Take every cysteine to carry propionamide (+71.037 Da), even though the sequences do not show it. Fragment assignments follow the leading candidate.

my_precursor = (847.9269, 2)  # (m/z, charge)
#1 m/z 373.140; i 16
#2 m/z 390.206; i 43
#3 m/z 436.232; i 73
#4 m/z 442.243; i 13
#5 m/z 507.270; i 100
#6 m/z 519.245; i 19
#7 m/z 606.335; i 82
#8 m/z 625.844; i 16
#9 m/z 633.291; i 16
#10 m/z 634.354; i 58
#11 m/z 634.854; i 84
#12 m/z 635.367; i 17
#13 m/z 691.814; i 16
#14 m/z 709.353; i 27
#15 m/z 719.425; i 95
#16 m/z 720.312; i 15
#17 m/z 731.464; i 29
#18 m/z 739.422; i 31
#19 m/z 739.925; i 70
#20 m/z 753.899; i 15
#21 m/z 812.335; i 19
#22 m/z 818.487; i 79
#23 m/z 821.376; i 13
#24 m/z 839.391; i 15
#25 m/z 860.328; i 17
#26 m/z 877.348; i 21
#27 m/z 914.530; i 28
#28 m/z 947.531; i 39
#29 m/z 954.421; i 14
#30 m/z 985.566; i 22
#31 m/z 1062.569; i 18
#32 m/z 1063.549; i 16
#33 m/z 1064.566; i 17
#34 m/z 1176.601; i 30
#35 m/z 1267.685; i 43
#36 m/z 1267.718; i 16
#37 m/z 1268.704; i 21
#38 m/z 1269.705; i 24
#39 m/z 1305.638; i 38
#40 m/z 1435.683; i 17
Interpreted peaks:
507.27  y5+
719.43  y7+
606.34  y6+
818.49  y8+
436.23  y4+
390.21  b3+
947.53  y9+
1305.64  y12+
1176.60  y11+
877.35  b7+
519.25  b4+
1062.57  y10+
860.33  b7-NH3+
633.29  b5+
Proposed sequence: FIEENDEVLVAGFGR
Confidence: 99%
Chemical formula: C76H115N19O25; Calculated monoisotopic mass: 1693.8312 Da; Mass error: +4.8 ppm; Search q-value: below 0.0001; From protein: Small ribosomal subunit protein uS12 (RPS23, P62266); Location: 93-107; Taxon: Homo sapiens; Cleavage: one end was not made by the enzyme

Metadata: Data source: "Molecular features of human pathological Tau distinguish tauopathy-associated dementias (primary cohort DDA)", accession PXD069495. Species of origin: Homo sapiens. Digestion of the proteins employed trypsin. These spectra were measured on timsTOF Pro.